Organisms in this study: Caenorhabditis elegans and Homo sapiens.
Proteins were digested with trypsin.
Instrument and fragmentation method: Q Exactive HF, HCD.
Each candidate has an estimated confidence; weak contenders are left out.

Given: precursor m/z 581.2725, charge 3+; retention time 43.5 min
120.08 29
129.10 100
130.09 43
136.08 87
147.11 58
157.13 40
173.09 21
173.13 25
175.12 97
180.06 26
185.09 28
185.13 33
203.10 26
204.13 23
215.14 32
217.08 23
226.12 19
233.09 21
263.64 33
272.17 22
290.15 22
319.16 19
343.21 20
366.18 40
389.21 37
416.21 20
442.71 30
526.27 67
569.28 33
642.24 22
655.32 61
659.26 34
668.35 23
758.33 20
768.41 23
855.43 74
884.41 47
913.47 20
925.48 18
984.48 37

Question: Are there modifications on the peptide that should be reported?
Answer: No modifications to list.

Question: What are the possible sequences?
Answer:
1. KDEDGNVESIEHVDR (confidence 0.99)

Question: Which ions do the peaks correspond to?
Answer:
| m/z | ion |
|---|---|
| 175.12 | y1 |
| 226.12 | b2-H2O |
| 263.64 | y4 2+ |
| 290.15 | y2 |
| 319.16 | y5-H2O 2+ |
| 366.18 | internal EHV |
| 389.21 | y3 |
| 526.27 | y4 |
| 642.24 | b6-NH3 |
| 655.32 | y5 |
| 659.26 | b6 |
| 758.33 | b7 |
| 768.41 | y6 |
| 855.43 | y7 |
| 984.48 | y8 |

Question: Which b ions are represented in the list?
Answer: b6 and b7.

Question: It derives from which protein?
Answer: Endonuclease/exonuclease/phosphatase family protein (C01B10.3, Q17543, Caenorhabditis elegans), residues 260 to 274.